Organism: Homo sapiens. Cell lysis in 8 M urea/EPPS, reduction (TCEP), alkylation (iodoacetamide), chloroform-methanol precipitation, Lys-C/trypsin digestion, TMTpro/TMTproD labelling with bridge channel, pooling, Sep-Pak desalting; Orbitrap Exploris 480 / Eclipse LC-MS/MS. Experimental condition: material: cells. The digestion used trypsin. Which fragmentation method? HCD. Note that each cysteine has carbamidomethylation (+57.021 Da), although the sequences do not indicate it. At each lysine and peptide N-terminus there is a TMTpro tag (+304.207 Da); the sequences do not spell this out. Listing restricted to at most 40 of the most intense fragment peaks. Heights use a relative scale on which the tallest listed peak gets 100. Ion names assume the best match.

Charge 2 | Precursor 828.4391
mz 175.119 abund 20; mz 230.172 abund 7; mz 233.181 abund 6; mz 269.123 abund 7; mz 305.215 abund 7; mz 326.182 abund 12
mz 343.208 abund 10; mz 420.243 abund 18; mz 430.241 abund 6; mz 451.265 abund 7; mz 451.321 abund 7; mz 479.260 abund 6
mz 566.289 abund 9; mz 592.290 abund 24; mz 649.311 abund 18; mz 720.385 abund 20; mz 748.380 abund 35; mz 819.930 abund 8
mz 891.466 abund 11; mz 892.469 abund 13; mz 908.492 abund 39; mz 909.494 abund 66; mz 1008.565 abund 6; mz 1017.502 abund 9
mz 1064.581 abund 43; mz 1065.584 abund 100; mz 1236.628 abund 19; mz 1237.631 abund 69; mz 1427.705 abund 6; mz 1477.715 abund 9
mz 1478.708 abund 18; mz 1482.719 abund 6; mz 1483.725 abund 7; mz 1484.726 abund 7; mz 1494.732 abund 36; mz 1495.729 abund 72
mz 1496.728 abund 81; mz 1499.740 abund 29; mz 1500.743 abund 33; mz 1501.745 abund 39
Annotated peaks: y1 = 175.119; y3 = 343.208; y4 = 430.241; y10 = 908.492; y12 = 1064.581; y14 = 1236.628; b1 = 420.243; b3 = 592.290; b4 = 649.311; b5 = 748.380; y3-NH3 = 326.182; y10-NH3 = 891.466; a5 = 720.385; precursor-NH3^2+ = 819.930; int(PGGG) = 269.123; int(PGGGPL) = 479.260; whole tag = 305.215; y10-NH3 isotope = 892.469
Call: DGDGVPGGGPLSPAR (confidence 99%)
PTMs: only the fixed ones
Cleavages seen: 7 of 14
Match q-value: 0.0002
Source protein: Rho guanine nucleotide exchange factor 1 (ARHGEF1, Q92888)
Position in protein: 852-866
Precursor neutral mass: 1654.864 Da
Residues whose order the peaks leave open: G2-D3, P6-L11, P13-A14